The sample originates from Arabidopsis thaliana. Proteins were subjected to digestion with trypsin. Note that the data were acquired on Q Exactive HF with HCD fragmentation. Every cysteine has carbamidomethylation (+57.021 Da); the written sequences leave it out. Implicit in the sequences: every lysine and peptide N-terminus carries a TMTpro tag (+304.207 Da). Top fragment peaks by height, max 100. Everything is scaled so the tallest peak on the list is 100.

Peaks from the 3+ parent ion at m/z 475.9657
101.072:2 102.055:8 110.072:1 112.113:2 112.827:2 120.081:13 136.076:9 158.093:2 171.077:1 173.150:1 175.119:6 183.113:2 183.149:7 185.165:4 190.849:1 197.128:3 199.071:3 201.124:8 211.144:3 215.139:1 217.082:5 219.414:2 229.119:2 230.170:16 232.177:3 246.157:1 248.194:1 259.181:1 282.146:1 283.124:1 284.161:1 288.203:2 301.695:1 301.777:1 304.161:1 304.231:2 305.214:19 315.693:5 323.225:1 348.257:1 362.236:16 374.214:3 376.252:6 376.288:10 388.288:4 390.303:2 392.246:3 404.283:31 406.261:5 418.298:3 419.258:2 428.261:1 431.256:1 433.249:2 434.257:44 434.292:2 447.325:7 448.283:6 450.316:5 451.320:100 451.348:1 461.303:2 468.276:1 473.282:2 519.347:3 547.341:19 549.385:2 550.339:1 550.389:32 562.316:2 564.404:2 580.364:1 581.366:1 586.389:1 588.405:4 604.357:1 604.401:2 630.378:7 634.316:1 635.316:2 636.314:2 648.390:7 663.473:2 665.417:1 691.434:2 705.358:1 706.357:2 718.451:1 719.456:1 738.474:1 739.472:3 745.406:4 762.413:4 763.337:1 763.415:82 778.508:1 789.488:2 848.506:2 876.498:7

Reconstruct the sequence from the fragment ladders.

In neutral form, the 3+ precursor at m/z 475.9657 has a mass of 1424.875 Da.

In the y series, reading runs from the C-terminus and begins at water plus a proton (19.018):
y1 451.320: +432.302 = K(+304.21)
y2 550.389: +99.069 = V
y3 663.473: +113.084 = L/I
MH+ - last y ion: 762.41 = an unread stretch

b-ion series, N-terminus onward, starting at 1.007 (a proton):
b1 434.257: +433.250 = E with the terminal +304.21
b2 547.341: +113.084 = L/I
b3 648.390: +101.049 = T
b4 763.415: +115.025 = D
b5 876.498: +113.083 = L/I
From the last b ion up to MH+ less water: 531.37 = a mass that would fit K(+304.21) + V

It matches ELTDLVK, which is 1424.874 Da by calculation. Telling L from I takes more than these masses.

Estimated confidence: 0.99
Peak annotations: y1 = 451.320, y2 = 550.389, y3 = 663.473, b1 = 434.257, b2 = 547.341, b3 = 648.390, b4 = 763.415, b5 = 876.498, y1-NH3 = 434.292, b3-H2O = 630.378, b4-H2O = 745.406, a1 = 406.261, a2 = 519.347, a5 = 848.506, internal LT-H2O = 197.128, internal TD-H2O = 199.071, internal DL-CO = 201.124, internal LT = 215.139, internal TD = 217.082, internal DL = 229.119, Imm-E = 102.055, tag ion = 305.214